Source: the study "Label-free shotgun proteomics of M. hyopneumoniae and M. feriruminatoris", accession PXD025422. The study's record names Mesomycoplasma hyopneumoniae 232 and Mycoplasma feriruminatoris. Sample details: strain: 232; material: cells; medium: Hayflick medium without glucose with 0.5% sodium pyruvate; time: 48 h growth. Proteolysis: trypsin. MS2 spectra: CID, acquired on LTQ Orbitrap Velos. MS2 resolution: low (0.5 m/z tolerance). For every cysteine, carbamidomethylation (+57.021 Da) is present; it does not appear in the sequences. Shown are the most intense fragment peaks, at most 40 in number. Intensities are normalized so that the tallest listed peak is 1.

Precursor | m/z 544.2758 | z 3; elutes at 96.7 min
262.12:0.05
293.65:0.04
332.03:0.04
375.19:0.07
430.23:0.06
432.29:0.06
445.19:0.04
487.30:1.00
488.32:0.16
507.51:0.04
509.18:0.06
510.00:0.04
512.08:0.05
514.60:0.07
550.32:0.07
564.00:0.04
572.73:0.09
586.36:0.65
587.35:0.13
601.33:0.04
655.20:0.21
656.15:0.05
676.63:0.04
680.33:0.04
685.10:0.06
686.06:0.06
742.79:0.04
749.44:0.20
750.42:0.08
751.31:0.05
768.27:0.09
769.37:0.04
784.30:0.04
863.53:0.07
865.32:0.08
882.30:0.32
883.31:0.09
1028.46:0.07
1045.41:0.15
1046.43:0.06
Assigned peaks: y_4 (430.23), y_5 (487.30), y_6 (586.36), y_6^2 (293.65), y_7 (749.44), y_7^2 (375.19), y_8 (863.53), y_8^2 (432.29), b_2 (262.12), b_5 (655.20), b_6 (768.27), b_7 (882.30), b_8 (1045.41), b_9^2 (572.73), b_10^2 (601.33), b_7-17 (865.32), y_5+i (488.32), y_6+i (587.35), b_5+i (656.15), y_7+i (750.42), b_6+i (769.37), b_7+i (883.31), b_8+i (1046.43)
Top candidate: FNYDDLNYVGGLLK - 99%
Elemental formula: C76H111N17O23
Error: +1.0 ppm
Bond coverage: 7 of 13
Protein match: PB1 domain-containing protein (mhp683, Q5ZZM4)
Observed mass: 1629.806 Da